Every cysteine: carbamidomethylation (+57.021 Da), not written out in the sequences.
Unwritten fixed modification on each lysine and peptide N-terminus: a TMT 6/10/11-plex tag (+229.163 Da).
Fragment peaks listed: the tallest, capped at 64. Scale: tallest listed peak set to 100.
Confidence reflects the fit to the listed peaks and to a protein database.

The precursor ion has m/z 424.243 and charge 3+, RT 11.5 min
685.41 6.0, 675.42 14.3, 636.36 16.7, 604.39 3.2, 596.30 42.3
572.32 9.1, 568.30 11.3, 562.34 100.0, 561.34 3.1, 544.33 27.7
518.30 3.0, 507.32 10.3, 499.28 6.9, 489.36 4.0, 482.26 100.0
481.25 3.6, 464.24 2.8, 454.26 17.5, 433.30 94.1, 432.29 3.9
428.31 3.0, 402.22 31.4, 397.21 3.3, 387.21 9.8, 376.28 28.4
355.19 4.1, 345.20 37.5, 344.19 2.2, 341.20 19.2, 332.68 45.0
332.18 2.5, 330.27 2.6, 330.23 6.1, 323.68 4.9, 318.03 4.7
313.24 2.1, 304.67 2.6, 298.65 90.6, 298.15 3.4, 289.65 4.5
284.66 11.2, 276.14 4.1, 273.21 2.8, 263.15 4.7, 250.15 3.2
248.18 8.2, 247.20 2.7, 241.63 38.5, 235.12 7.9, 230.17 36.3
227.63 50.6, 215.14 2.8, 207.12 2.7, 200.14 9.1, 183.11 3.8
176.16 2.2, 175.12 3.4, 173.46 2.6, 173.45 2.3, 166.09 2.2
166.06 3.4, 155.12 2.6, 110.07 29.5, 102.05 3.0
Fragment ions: y(1) +K = 376.28 | y(2) +G = 433.30 | y(3) +E = 562.34 | y(4) +I = 675.42 | b(1) +D = 345.20 | b(2) +H = 482.26 | b(2)^2 = 241.63 | b(3) +N = 596.30 | b(3)^2 = 298.65 | b(4)^2 +I = 355.19 | y(3)-H2O = 544.33 | b(2)-H2O = 464.24 | b(3)-H2O^2 = 289.65 | a(2) = 454.26 | a(3) = 568.30 | immonium E = 102.05 | immonium H = 110.07 | whole tag = 230.17
First choice: DHNIEGK
Confidence: 99%
Other contenders: n/a
Modified residues: only the fixed ones; Monoisotopic mass: 1269.7083 Da; Matched intensity: 66%; Species: Homo sapiens; Precursor neutral mass: 1269.707 Da; Residues whose order the peaks leave open: none

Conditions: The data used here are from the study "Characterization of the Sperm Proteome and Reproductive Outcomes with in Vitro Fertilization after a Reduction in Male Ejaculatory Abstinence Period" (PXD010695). The biological material was derived from Homo sapiens. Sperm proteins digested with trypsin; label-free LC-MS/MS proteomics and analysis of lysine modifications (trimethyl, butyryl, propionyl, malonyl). Sample details: material: sperm from semen; clinical group: normal. The protein sample was treated with trypsin for digestion. Tandem mass spectra were obtained on Orbitrap Fusion by means of HCD fragmentation.